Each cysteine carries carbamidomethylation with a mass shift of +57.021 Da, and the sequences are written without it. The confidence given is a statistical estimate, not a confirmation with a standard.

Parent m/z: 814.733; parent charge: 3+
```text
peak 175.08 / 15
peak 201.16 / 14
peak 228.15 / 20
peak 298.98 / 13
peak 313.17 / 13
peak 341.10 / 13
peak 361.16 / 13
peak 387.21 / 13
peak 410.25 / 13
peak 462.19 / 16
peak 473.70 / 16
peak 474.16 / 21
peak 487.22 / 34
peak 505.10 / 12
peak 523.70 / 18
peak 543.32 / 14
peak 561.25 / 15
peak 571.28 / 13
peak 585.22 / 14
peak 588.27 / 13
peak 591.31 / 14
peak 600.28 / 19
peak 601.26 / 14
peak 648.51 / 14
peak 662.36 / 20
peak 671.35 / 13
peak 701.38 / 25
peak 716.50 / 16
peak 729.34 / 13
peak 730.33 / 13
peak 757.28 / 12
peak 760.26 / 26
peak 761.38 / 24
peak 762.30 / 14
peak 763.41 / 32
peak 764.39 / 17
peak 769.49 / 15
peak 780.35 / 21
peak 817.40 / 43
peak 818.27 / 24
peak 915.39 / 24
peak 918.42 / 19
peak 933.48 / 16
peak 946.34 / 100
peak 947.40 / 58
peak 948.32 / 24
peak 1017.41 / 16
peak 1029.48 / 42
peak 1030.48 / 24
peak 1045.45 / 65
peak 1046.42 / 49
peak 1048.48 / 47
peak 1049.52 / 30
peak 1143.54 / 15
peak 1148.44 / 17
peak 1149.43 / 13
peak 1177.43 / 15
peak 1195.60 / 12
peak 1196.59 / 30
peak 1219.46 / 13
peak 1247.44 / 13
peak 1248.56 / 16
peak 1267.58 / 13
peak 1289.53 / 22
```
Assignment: RGETASSAGEVMAFN(deam)GITAETLTK (0.95)
Monoisotopic mass: 2441.1744 Da | Matched intensity: 51% | Bonds covered: 14 of 23 | Protein: Transketolase, central region (Tery_4645, Q10VV8) | Location: 706-729 | Taxon: Trichodesmium erythraeum | Neutral mass: 2441.177 Da
Fragment assignments: 361.16 = y(3); 462.19 = y(4); 591.31 = y(5); 662.36 = y(6); 763.41 = y(7); 933.48 = y(9); 1048.48 = y(10); 1195.60 = y(11); 1143.54 = y(23)²⁺; 760.26 = b(8); 817.40 = b(9); 946.34 = b(10); 473.70 = b(10)²⁺; 1045.45 = b(11); 1247.44 = b(13); 1148.44 = b(23)²⁺; 585.22 = b(6)-NH3; 671.35 = b(7)-H2O; 487.22 = a(5); 764.39 = y(7) isotope; 818.27 = b(9) isotope; 947.40 = b(10) isotope; 1046.42 = b(11) isotope; 1049.52 = y(10) isotope

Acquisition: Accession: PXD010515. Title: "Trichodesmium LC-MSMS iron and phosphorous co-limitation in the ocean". The biological source of the sample is Trichodesmium erythraeum IMS101. Sample details: strain: IMS101. Digestion of the proteins employed trypsin. Run on Orbitrap Fusion. Fragment tolerance: 0.5 m/z.